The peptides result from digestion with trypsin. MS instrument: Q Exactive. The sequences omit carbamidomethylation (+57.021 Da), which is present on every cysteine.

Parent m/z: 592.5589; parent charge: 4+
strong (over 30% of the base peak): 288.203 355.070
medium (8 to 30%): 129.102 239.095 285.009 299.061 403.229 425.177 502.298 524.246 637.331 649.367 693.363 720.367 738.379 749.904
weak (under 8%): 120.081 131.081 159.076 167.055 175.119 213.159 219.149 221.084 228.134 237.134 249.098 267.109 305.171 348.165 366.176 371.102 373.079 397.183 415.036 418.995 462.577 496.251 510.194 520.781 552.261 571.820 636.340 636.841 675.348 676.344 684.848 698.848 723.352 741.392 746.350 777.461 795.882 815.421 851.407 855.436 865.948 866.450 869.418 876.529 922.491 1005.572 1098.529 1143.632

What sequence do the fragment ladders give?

Precursor at m/z 592.5589 and 4+, hence neutral mass 2366.206 Da.

y series, reading in from the C-terminus, initial value water plus a proton (19.018):
y1 175.119: +156.101 = R
y2 288.203: +113.084 = L/I
y3 403.229: +115.026 = D
y4 502.298: +99.069 = V
y5 649.367: +147.069 = F
y6 777.461: +128.094 = K
y7 876.529: +99.068 = V
y8 1005.572: +129.043 = E
What is left from the last y ion to MH+: 1361.64 = a gap (residues unknown)

Beginning at a proton (1.007), read the b ions from the N-terminus:
b2 159.076: +158.069 = a gap that fits A + S, or G + T (order open)
b4 425.177: +266.101 = a gap that fits E + H (order open)
b5 524.246: +99.069 = V
b6 637.331: +113.085 = L/I
b7 738.379: +101.048 = T
b8 869.418: +131.039 = M

From b 869.418, y 1005.572 and the neutral mass: 493.23 = a gap (residues unknown)

Putting the steps together: {158.069}{266.101}VLTM{493.23}EVKFVDLR. This is not a full sequence. I and L are not distinguished.

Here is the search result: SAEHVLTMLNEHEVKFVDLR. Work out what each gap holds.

158.069 = SA (calculated 158.069)
266.101 = EH (calculated 266.102)
493.23 = LNEH (calculated 493.228)
Calculated mass 2366.205 Da; observed 2366.206 Da.

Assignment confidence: 99%
Fragment matches: y2 (288.203), y11++ (693.363), b5 (524.246), y5 (649.367), b7 (738.379), y12++ (749.904), b7-H2O (720.367), y4 (502.298), b4 (425.177), b6 (637.331), y3 (403.229), y9++ (571.820), y6 (777.461), b8-H2O (851.407), y13++ (815.421), EH internal (267.109), y7 (876.529), y8 (1005.572), a5 (496.251), y14++ 13C (866.450), imm F (120.081), b8 (869.418), y14++ (865.948), b13++ (746.350), y11-NH3++ (684.848), y1 (175.119), EH-H2O internal (249.098), b2 (159.076), a2 (131.081), y11+++ (462.577), NEHE internal (510.194), EHV-H2O internal (348.165), y10++ (636.340), HV internal (237.134), y12-NH3++ (741.392), a4 (397.183), VL internal (213.159), b14++ (795.882), LN internal (228.134), y15++ (922.491), EHV internal (366.176), y17++++ (520.781)